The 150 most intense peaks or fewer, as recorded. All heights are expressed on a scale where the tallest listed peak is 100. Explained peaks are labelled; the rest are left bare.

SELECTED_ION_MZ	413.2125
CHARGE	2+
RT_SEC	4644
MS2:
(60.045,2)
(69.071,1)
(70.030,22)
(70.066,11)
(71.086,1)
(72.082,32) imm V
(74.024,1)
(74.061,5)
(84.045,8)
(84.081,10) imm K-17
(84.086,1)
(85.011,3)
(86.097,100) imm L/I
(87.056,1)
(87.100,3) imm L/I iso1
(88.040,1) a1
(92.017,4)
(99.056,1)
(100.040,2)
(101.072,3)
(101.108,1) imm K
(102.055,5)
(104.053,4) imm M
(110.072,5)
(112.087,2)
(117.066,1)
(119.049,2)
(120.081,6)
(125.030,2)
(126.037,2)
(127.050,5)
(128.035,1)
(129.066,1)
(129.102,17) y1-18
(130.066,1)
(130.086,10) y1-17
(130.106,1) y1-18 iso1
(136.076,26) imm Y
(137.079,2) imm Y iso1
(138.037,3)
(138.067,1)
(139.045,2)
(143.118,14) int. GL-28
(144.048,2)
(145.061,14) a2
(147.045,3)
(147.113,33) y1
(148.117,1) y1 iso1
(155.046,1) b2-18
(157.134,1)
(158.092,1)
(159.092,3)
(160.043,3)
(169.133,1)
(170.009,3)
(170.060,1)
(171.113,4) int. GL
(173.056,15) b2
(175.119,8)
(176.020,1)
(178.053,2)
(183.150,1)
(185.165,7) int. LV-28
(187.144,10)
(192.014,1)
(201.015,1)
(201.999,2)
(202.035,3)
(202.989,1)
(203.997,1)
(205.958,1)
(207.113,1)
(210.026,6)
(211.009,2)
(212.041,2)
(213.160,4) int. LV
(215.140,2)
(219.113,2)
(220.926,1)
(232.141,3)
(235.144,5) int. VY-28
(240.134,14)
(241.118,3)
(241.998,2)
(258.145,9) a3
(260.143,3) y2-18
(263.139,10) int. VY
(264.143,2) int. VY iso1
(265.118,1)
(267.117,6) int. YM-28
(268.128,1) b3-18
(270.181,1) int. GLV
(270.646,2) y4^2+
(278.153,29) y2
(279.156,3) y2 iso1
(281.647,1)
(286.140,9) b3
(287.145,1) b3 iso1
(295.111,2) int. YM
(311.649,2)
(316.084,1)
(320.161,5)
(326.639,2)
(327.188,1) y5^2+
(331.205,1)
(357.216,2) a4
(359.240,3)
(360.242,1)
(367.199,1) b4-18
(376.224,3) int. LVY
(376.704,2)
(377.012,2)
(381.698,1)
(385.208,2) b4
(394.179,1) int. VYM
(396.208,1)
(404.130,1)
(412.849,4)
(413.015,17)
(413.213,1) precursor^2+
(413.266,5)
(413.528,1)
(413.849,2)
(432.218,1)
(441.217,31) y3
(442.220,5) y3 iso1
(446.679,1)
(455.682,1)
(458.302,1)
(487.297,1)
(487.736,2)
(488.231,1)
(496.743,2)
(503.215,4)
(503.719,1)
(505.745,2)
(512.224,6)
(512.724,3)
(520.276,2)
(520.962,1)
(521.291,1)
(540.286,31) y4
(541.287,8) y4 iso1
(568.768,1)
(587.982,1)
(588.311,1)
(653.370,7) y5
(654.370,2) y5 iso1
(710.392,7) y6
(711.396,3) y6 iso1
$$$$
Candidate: N(deam)GLVYMK
Conf.: almost certain
Mods: deamidation on N1
Molecular formula: C37H60N8O11S
Calculated mass: 824.4102 Da
Mass error: +0.3 ppm
Share of listed intensity explained: 64%
Backbone bonds with an ion: 6 of 6
Species: Homo sapiens
Neutral mass: 824.410 Da

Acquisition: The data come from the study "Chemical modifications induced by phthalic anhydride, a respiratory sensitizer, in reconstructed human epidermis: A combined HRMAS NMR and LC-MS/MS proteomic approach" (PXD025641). Derived from Homo sapiens. Proteolytic enzyme: trypsin. Instrument for these spectra: Q Exactive HF.